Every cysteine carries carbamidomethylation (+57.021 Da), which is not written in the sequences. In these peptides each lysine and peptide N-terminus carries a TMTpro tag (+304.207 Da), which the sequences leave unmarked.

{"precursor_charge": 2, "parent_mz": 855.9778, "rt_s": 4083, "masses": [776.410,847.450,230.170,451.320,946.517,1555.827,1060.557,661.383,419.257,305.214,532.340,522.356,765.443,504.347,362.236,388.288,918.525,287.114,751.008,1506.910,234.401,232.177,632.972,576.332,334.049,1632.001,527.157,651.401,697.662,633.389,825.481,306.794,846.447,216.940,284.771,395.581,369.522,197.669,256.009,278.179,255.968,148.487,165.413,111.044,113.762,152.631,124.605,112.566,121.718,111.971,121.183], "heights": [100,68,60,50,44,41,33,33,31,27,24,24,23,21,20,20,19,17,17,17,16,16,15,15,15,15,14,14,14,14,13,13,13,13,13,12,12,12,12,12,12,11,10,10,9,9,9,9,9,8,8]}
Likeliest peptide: GGLEDAVNEAK
Estimated confidence: near certain
Chemical formula: C61[13C]14H125N15[15N]4O25
Calculated monoisotopic mass: 1709.9445 Da
Error: -2.0 ppm
Intensity explained: 51%
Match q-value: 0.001
Precursor neutral mass: 1709.941 Da
Peptide ends: one end was not made by the enzyme
Peak identities:
b5: 776.410
b6: 847.450
y1: 451.320
b7: 946.517
b8: 1060.557
b4: 661.383
b2: 419.257
cleaved tag: 305.214
b3: 532.340
y2: 522.356
y4: 765.443
a3: 504.347
b1: 362.236
y6-NH3: 918.525
y3: 651.401
y3-H2O: 633.389

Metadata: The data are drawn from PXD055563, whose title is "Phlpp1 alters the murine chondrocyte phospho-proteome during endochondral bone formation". The sample was prepared from Mus musculus. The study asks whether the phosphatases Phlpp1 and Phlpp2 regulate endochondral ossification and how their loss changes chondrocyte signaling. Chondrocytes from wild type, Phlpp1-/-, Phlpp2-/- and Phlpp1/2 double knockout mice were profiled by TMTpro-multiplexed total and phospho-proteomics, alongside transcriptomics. Recorded for this sample: material: chondrocytes; extract: total protein (unenriched); fraction: 07. Protein digestion was performed with trypsin. Tandem mass spectra were obtained on Orbitrap Fusion Lumos.